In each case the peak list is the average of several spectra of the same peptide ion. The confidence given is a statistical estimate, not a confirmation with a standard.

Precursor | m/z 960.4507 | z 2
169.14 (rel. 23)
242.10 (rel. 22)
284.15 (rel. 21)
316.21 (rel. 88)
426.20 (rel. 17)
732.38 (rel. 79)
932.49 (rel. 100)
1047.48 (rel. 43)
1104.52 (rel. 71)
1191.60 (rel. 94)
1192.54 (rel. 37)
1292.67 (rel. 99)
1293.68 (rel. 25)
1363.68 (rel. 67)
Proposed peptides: {"DLSLQATSGDSIGDDNVGR": "very likely"}
Elemental formula: C76H126N24O34; Theoretical neutral mass: 1918.8868 Da; Intensity explained: 89%; Backbone bonds with an ion: 8 of 18
Annotated peaks:
b3 316.21
y7 732.38
y9 932.49
y10 1047.48
y11 1104.52
y12 1191.60
y12 M+1 1192.54
y13 1292.67
y13 M+1 1293.68
y14 1363.68

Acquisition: Organism(s): Zea mays. The peptide ions were fragmented by HCD. MS2 resolution: low (0.5 m/z tolerance).